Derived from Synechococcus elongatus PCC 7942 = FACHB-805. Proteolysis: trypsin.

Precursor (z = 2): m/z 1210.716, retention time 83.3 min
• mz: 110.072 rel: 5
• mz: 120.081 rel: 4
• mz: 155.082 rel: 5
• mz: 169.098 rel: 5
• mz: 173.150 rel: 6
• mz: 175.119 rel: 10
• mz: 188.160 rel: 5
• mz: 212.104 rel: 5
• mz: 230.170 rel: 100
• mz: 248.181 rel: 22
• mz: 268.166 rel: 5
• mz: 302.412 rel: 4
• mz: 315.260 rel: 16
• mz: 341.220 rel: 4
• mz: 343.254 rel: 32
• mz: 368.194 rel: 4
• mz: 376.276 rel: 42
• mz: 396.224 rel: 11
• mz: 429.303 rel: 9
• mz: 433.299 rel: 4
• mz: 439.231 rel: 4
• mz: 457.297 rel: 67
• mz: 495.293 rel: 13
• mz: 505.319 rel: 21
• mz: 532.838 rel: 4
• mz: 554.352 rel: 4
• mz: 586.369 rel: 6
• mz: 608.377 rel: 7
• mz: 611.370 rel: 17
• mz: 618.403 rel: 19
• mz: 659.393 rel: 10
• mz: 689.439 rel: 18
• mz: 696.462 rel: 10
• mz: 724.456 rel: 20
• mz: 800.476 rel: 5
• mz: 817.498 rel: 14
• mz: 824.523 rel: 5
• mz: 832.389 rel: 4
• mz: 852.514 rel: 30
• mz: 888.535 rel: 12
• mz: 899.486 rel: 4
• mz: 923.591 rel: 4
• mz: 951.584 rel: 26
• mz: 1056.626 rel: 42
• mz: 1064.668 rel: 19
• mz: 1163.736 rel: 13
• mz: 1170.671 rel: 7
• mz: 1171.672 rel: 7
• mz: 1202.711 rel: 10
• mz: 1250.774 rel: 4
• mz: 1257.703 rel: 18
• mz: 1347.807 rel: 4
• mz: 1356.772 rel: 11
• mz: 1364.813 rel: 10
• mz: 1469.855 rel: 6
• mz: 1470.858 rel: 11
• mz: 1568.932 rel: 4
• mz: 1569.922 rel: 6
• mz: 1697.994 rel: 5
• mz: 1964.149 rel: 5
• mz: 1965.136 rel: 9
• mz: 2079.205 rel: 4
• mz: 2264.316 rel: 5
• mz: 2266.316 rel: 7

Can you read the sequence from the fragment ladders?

Charge 2+ and m/z 1210.716 put the neutral mass of the precursor at 2419.417 Da.

y-ion series, C-terminus onward, starting at 19.018 (water plus a proton):
y1 376.276: +357.258 = K(+229.16)
y2 505.319: +129.043 = E
y3 618.403: +113.084 = L/I
y4 689.439: +71.036 = A
y5 817.498: +128.059 = Q
y6 888.535: +71.037 = A
y8 1056.626: +168.091 = a gap, perhaps A + P
y9 1170.671: +114.045 = N
y10 1257.703: +87.032 = S
y11 1356.772: +99.069 = V
y12 1469.855: +113.083 = L/I
y13 1568.932: +99.077 = V
y ion 1964.149: +395.217 = a stretch that the mass alone does not identify
The last y ion falls 456.28 short of MH+, which corresponds to a gap, perhaps L/I + N, or Q + V, after taking off the terminal +229.16

Start at 1.007 (a proton) and follow the b series from the N-terminus:
b1 343.254: +342.247 = L/I with the terminal +229.16
b2 457.297: +114.043 = N
b3 554.352: +97.055 = P
b4 611.370: +57.018 = G
b5 724.456: +113.086 = L/I
b6 852.514: +128.058 = Q
b7 951.584: +99.070 = V
b8 1064.668: +113.084 = L/I
b9 1163.736: +99.068 = V
b10 1250.774: +87.038 = S
b11 1364.813: +114.039 = N

Putting the steps together: (tmt)-LNPGLQVLVSN<168.091>AQALEK(tmt). This is not a full sequence. L = Leu or Ile.

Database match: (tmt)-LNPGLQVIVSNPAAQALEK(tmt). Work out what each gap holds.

PA weighs 168.090, for the gap of 168.091.
Calculated mass 2419.420 Da; observed 2419.417 Da.

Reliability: near certain
Peak annotations:
  376.276 y1
  505.319 y2
  618.403 y3
  689.439 y4
  817.498 y5
  888.535 y6
  1056.626 y8
  1170.671 y9
  1257.703 y10
  1356.772 y11
  1469.855 y12
  1568.932 y13
  1964.149 y17
  343.254 b1
  457.297 b2
  554.352 b3
  611.370 b4
  724.456 b5
  852.514 b6
  951.584 b7
  1064.668 b8
  1163.736 b9
  1250.774 b10
  1364.813 b11
  800.476 y5-NH3
  315.260 a1
  429.303 a2
  696.462 a5
  824.523 a6
  923.591 a7
  155.082 int(PG)
  169.098 int(PA)
  212.104 int(NP)
  268.166 int(PGL)
  341.220 int(LQV)
  368.194 int(PAAQ)
  396.224 int(PGLQ)
  439.231 int(PAAQA)
  495.293 int(PGLQV)
  608.377 int(PGLQVI)
  230.170 tag ion
  1171.672 y9 M+1
  1470.858 y12 M+1
  1569.922 y13 M+1
  1965.136 y17 M+1